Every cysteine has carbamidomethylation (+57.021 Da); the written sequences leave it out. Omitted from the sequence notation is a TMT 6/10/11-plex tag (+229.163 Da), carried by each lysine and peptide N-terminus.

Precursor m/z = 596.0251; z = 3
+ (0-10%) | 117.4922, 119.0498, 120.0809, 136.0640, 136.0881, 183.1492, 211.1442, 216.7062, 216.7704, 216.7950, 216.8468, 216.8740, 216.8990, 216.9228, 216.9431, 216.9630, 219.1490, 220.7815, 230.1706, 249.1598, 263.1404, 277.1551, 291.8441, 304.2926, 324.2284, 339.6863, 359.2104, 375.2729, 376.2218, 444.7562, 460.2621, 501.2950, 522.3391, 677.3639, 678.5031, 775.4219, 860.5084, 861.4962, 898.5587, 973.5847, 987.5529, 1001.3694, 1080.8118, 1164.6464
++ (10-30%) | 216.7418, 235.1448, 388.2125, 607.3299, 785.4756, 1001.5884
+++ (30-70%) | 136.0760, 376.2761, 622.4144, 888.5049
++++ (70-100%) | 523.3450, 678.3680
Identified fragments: 376.2761 -> y1 +K | 523.3450 -> y2 +F | 622.4144 -> y3 +V | 785.4756 -> y4 +Y | 898.5587 -> y5 +L | 359.2104 -> b1 +E | 460.2621 -> b2 +T | 607.3299 -> b3 +F | 678.3680 -> b4 +A | 775.4219 -> b5 +P | 888.5049 -> b6 +I | 1001.5884 -> b7 +L | 1164.6464 -> b8 +Y | 860.5084 -> a6 | 183.1492 -> int PI-CO | 211.1442 -> int PI | 235.1448 -> int YV-CO | 249.1598 -> int LY-CO | 263.1404 -> int YV | 277.1551 -> int LY | 324.2284 -> int PIL | 376.2218 -> int LYV | 120.0809 -> imm F | 136.0760 -> imm Y | 230.1706 -> whole tag
Shortlist:
1) ETFAPILYVFK (prob. 99%)
PTMs: only the fixed ones; Chemical formula: C83[13C]8H138N14[15N]2O20; Calculated monoisotopic mass: 1785.0482 Da; Error: +2.9 ppm; Share of listed intensity explained: 82%; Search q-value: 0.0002; Residues the ladder does not order: none

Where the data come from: Source organism: Rattus norvegicus. Conditions of this sample: material: adenohypophysis; multiplexed conditions: negative control and GnRH (gonadorelin) treated. Enzyme: trypsin. The fragmentation method was HCD, and the measurements were made on Q Exactive HF.